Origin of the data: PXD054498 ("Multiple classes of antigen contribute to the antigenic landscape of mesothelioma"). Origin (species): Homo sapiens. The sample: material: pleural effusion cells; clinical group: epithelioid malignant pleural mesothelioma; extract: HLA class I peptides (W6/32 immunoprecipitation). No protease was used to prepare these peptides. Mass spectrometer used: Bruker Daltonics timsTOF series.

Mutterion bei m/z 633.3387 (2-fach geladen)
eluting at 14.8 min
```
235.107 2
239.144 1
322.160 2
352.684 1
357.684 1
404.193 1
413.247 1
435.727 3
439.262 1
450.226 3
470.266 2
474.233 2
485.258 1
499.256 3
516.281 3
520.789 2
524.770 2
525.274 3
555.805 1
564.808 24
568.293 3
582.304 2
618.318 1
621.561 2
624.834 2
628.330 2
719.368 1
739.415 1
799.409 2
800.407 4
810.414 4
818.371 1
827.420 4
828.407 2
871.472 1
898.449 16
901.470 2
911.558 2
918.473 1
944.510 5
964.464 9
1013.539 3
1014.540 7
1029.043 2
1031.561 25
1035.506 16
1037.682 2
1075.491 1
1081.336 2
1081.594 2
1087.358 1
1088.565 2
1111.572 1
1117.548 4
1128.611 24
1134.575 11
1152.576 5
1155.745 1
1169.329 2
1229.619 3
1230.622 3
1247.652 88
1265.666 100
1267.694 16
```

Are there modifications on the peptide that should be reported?
No modifications to list.

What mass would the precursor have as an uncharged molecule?
It comes to 1264.663 Da, via (m/z − 1.00728) × 2.

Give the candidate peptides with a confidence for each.
HPSVSRYHAVL (99%)

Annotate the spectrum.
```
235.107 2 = unknown
239.144 1 = unknown
322.160 2 = unknown
352.684 1 = unknown
357.684 1 = unknown
404.193 1 = unknown
413.247 1 = unknown
435.727 3 = unknown
439.262 1 = y(4)
450.226 3 = unknown
470.266 2 = unknown
474.233 2 = b(8)-NH3²⁺
485.258 1 = unknown
499.256 3 = unknown
516.281 3 = y(9)²⁺
520.789 2 = unknown
524.770 2 = unknown
525.274 3 = unknown
555.805 1 = y(10)-H2O²⁺
564.808 24 = y(10)²⁺
568.293 3 = unknown
582.304 2 = unknown
618.318 1 = unknown
621.561 2 = unknown
624.834 2 = prec-NH3²⁺
628.330 2 = unknown
719.368 1 = unknown
739.415 1 = unknown
799.409 2 = a(7)
800.407 4 = unknown
810.414 4 = unknown
818.371 1 = unknown
827.420 4 = b(7)
828.407 2 = unknown
871.472 1 = unknown
898.449 16 = unknown
901.470 2 = unknown
911.558 2 = unknown
918.473 1 = unknown
944.510 5 = y(8)
964.464 9 = b(8)
1013.539 3 = y(9)-H2O
1014.540 7 = y(9)-NH3
1029.043 2 = unknown
1031.561 25 = y(9)
1035.506 16 = b(9)
1037.682 2 = unknown
1075.491 1 = unknown
1081.336 2 = unknown
1081.594 2 = unknown
1087.358 1 = unknown
1088.565 2 = unknown
1111.572 1 = y(10)-NH3
1117.548 4 = b(10)-NH3
1128.611 24 = y(10)
1134.575 11 = b(10)
1152.576 5 = unknown
1155.745 1 = unknown
1169.329 2 = unknown
1229.619 3 = unknown
1230.622 3 = unknown
1247.652 88 = unknown
1265.666 100 = prec
1267.694 16 = unknown
```

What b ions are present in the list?
b7, b8, b9 and b10.

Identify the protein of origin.
Kanadaptin (SLC4A1AP, Q9BWU0), residues 149 to 159.

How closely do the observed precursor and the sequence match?
A theoretical m/z of 633.3411 puts the error at -3.8 ppm.